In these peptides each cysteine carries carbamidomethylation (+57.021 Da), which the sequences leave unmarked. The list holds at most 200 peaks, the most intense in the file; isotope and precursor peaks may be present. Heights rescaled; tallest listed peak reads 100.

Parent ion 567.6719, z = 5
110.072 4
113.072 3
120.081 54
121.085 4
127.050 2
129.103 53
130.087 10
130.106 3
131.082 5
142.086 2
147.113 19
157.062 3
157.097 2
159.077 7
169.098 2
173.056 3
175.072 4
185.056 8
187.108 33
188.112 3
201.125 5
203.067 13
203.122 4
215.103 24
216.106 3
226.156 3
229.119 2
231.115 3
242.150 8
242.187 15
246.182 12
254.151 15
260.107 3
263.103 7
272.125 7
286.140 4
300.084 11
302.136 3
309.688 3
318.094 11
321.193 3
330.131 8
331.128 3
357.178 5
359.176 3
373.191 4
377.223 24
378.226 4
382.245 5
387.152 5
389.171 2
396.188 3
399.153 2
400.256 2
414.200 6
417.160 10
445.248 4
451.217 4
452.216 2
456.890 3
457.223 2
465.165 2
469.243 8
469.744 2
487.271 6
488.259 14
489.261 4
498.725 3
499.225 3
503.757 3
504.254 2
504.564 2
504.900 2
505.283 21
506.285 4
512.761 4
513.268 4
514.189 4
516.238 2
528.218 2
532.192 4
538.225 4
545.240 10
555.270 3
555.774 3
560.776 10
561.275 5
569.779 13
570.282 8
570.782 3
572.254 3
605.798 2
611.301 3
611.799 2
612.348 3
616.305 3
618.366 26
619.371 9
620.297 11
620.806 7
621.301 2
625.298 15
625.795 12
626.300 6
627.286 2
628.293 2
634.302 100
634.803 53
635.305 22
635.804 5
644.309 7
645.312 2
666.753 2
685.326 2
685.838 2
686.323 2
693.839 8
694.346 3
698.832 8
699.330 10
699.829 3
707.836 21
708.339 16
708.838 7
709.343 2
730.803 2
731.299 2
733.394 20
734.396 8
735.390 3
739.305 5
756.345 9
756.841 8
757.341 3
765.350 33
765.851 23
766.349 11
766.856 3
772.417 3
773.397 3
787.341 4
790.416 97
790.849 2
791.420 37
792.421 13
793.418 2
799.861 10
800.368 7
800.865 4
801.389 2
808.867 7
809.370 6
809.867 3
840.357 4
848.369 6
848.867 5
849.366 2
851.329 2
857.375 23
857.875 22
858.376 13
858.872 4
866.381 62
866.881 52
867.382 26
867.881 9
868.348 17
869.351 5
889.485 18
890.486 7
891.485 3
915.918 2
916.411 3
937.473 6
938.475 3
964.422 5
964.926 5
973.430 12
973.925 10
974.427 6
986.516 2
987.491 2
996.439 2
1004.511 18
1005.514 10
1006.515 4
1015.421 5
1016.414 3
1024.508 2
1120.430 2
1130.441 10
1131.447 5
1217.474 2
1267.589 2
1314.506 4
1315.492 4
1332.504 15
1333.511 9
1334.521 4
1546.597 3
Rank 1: GTLKPDSTHSNEFDSDVDVGDLQMVK [confident, 99%]
Modified residues: none
Formula: C119H188N32O46S
Theoretical neutral mass: 2833.3076 Da
Precursor mass error: +5.5 ppm
Source protein: Pancreatic triacylglycerol lipase (PNLIP, P16233)
Location: 391-416
Taxon: Homo sapiens
Neutral mass: 2833.323 Da
Fragment annotation:
m/z 634.302: b12^2
m/z 790.416: y7
m/z 866.381: b16^2
m/z 120.081: imm F
m/z 129.103: y1-18
m/z 634.803: b12^2 isotope
m/z 866.881: b16^2 isotope
m/z 791.420: y7 isotope
m/z 765.350: b14^2
m/z 187.108: internal-DV-28
m/z 867.382: b16^2 2nd isotope
m/z 618.366: y5
m/z 215.103: internal-DV
m/z 377.223: y3
m/z 765.851: b14^2 isotope
m/z 857.375: b16-18^2
m/z 635.305: b12^2 2nd isotope
m/z 857.875: b16-18^2 isotope
m/z 707.836: b13^2
m/z 505.283: y4
m/z 733.394: y6
m/z 147.113: y1
m/z 1004.511: y9
m/z 889.485: y8
m/z 708.339: b13^2 isotope
m/z 625.298: b12-18^2
m/z 254.151: b3-18
m/z 242.187: internal-LK
m/z 488.259: y4-17
m/z 569.779: b11^2
m/z 792.421: y7 2nd isotope
m/z 203.067: internal-DS
m/z 858.376: b16-18^2 2nd isotope
m/z 246.182: y2
m/z 973.430: b18^2
m/z 625.795: b12-18^2 isotope
m/z 300.084: internal-DSD-18
m/z 318.094: internal-DSD
m/z 766.349: b14^2 2nd isotope
m/z 560.776: b11-18^2
m/z 799.861: b15-18^2
m/z 1005.514: y9 isotope
m/z 973.925: b18^2 isotope
m/z 417.160: internal-DSDV
m/z 130.087: y1-17
m/z 699.330: b13-17^2
m/z 867.881: b16^2 3rd isotope
m/z 756.345: b14-18^2
m/z 619.371: y5 isotope
m/z 570.282: b11^2 isotope
m/z 242.150: internal-LQ
m/z 756.841: b14-18^2 isotope
m/z 734.396: y6 isotope
m/z 330.131: internal-DVD
m/z 698.832: b13-18^2
m/z 185.056: internal-DS-18
m/z 469.243: b9^2
m/z 263.103: internal-FD
m/z 800.368: b15-18^2 isotope
m/z 890.486: y8 isotope
m/z 708.838: b13^2 2nd isotope
m/z 272.125: internal-DVG
m/z 808.867: b15^2
m/z 159.077: b2
m/z 974.427: b18^2 2nd isotope
m/z 809.370: b15^2 isotope
m/z 937.473: b9
m/z 487.271: y4-18
m/z 414.200: internal-GDLQ
m/z 626.300: b12-18^2 2nd isotope
m/z 357.178: internal-DLQ
m/z 964.926: b18-18^2 isotope
m/z 964.422: b18-18^2
m/z 561.275: b11-18^2 isotope
m/z 201.125: internal-DL-28
m/z 382.245: b4-18
m/z 131.082: a2
m/z 635.804: b12^2 3rd isotope
m/z 387.152: internal-DVGD
m/z 506.285: y4 isotope
m/z 445.248: y8^2
m/z 512.761: b10^2
m/z 800.865: b15-18^2 2nd isotope
m/z 373.191: internal-LQM
m/z 110.072: imm H
m/z 489.261: y4-17 isotope
m/z 378.226: y3 isotope
m/z 175.072: internal-DS-28
m/z 121.085: imm F isotope
m/z 1006.515: y9 2nd isotope
m/z 286.140: internal-GDL
m/z 858.872: b16-18^2 3rd isotope
m/z 538.225: internal-PDSTH
m/z 359.176: internal-QMV
m/z 938.475: b9 isotope
m/z 773.397: y7-17
m/z 130.106: y1-18 isotope
m/z 503.757: b10-18^2
m/z 226.156: internal-KP
m/z 699.829: b13-17^2 isotope
m/z 766.856: b14^2 3rd isotope
m/z 260.107: internal-QM
m/z 188.112: internal-DV-28 isotope
m/z 302.136: internal-SDV
m/z 570.782: b11^2 2nd isotope
m/z 309.688: y5^2
m/z 331.128: internal-SNE
m/z 809.867: b15^2 2nd isotope
m/z 757.341: b14-18^2 2nd isotope
m/z 173.056: internal-GD
m/z 916.411: b17^2 isotope
m/z 216.106: internal-DV isotope
m/z 891.485: y8 2nd isotope
m/z 465.165: internal-FDSD
m/z 915.918: b17^2
m/z 793.418: y7 3rd isotope
m/z 229.119: internal-DL
m/z 400.256: b4
m/z 709.343: b13^2 3rd isotope
m/z 1024.508: b10
m/z 157.097: internal-VG
m/z 504.254: b10-18^2 isotope
m/z 469.744: b9^2 isotope
m/z 1267.589: b12
m/z 987.491: y9-17

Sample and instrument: Sample from Homo sapiens. The peptides come from proteins digested with trypsin. Fragmentation was carried out by HCD.